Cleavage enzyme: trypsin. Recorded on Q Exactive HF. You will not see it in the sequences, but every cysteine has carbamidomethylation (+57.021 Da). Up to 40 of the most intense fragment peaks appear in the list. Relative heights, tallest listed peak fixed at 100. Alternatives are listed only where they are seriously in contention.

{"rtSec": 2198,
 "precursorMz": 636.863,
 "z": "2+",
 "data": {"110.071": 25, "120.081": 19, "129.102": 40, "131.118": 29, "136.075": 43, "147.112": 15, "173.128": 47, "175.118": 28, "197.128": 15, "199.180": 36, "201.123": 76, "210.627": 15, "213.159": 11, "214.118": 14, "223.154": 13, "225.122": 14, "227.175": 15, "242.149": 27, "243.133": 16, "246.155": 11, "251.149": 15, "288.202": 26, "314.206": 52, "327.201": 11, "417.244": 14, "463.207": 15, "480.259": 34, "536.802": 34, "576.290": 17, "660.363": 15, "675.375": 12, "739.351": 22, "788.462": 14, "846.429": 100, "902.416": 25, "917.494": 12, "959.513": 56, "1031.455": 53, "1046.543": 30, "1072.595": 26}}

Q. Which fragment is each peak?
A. {"y1": 175.118, "y2": 288.202, "y3": 417.244, "y5": 660.363, "y7": 846.429, "y8": 959.513, "y8^2+": 480.259, "y9": 1072.595, "y9^2+": 536.802, "b2": 201.123, "b3": 314.206, "a2": 173.128, "internal LL-28": 199.180, "internal EI-18": 225.122, "internal LL": 227.175, "internal EI": 243.133}

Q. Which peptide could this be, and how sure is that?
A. SLLLGEKDEIR - 0.99